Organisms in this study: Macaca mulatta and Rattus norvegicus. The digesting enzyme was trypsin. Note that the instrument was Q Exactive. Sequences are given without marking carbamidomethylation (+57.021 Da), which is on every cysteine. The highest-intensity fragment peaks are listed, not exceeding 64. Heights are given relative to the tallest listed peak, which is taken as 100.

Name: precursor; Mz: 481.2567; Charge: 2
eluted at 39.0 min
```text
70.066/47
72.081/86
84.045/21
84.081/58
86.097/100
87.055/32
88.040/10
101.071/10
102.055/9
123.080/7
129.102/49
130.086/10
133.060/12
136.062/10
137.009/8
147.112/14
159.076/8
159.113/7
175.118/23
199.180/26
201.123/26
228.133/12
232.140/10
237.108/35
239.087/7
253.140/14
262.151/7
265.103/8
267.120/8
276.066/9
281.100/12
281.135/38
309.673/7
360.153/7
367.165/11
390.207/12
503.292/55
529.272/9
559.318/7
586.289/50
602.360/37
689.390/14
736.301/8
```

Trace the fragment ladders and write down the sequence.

Neutral mass 960.499 Da (precursor m/z 481.2567, 2+).

Beginning at water plus a proton (19.018), read the y ions from the C-terminus:
y1 175.118: +156.100 = R
y2 262.151: +87.033 = S
y3 390.207: +128.056 = Q
y4 503.292: +113.085 = L/I
y5 602.360: +99.068 = V
y6 689.390: +87.030 = S
Interval from the last y ion to the full peptide (MH+): 272.12 = an open gap

Reading the b ions from the N-terminus, with a proton (1.007) as the start:
b2 159.076: +158.069 = a gap consistent with A + S, or G + T
b4 360.153: +201.077 = a gap consistent with N + S

Between the cleavages of b 159.076 and y 689.390, by the precursor mass: 114.05 = N

Combined: {158.069}NSVLQSR. These steps give only the mass of each gap. L stands for leucine or isoleucine, which have the same mass.

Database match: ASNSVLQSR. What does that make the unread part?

158.069 Da is AS, whose residues add up to 158.069.
The peptide's calculated mass is 960.499 Da.

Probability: 0.99
Assigned peaks: 72.081 -> V immonium; 84.045 -> Q-17 immonium; 86.097 -> L/I immonium; 87.055 -> N immonium; 101.071 -> Q immonium; 159.076 -> b(2); 175.118 -> y(1); 262.151 -> y(2); 360.153 -> b(4); 390.207 -> y(3); 503.292 -> y(4); 602.360 -> y(5); 689.390 -> y(6)